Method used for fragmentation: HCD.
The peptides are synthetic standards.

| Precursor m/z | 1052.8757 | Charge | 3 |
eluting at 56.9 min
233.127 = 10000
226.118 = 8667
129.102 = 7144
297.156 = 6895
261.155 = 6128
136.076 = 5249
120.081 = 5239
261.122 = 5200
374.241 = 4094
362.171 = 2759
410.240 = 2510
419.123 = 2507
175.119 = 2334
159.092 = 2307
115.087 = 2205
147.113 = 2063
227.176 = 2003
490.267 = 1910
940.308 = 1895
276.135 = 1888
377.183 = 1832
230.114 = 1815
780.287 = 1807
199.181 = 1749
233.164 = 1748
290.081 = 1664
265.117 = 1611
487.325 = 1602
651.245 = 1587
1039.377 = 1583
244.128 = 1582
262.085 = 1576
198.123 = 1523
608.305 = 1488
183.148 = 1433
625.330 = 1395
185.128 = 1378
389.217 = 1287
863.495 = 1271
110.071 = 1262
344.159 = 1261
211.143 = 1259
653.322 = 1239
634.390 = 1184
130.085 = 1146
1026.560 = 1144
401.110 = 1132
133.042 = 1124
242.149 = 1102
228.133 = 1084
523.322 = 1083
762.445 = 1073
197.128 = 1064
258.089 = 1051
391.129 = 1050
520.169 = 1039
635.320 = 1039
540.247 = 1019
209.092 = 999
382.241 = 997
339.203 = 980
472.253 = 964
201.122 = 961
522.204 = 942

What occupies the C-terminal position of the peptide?
K, lysine.

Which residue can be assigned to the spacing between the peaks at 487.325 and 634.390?
Taking the difference yields 147.065, in agreement with phenylalanine (F), residue mass 147.068.

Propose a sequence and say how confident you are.
PYTC[+57.0215]EEC[+57.0215]VKLLTNPQALLYTGAFILNK, confident, 99%

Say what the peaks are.
y_1 at 147.11, y_2 at 261.16, y_3 at 374.24, y_4 at 487.33, y_5 at 634.39, y_7 at 762.45, y_8 at 863.50, y_9 at 1026.56, b_2 at 261.12, b_3 at 362.17, b_4 at 522.20, b_5 at 651.25, b_6 at 780.29, b_7 at 940.31, b_8 at 1039.38, y_1-18 at 129.10, y_1-17 at 130.09, y_2-17 at 244.13, b_3-18 at 344.16, a_2 at 233.13, int(AL) at 185.13, int(PQ-28) at 198.12, int(LL-28) at 199.18, int(PQ) at 226.12, int(LL) at 227.18, int(LN) at 228.13, int(TGA) at 230.11, int(TC[+57.0215]) at 262.09, int(YT) at 265.12, int(GAF) at 276.14, int(C[+57.0215]E) at 290.08, int(PQA) at 297.16, int(TGAF) at 377.18, int(GAFI) at 389.22, int(TC[+57.0215]E) at 391.13, int(C[+57.0215]EE-18) at 401.11, int(PQAL) at 410.24, int(C[+57.0215]EE) at 419.12, int(TC[+57.0215]EE) at 520.17, int(PQALL) at 523.32, imm(F) at 120.08, imm(C(cam)) at 133.04, imm(Y) at 136.08

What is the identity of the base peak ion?
What appears at m/z 233.127 is a_2, namely the first 2 residues (PY), charge 1+, minus CO.

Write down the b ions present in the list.
b2, b3, b4, b5, b6, b7 and b8.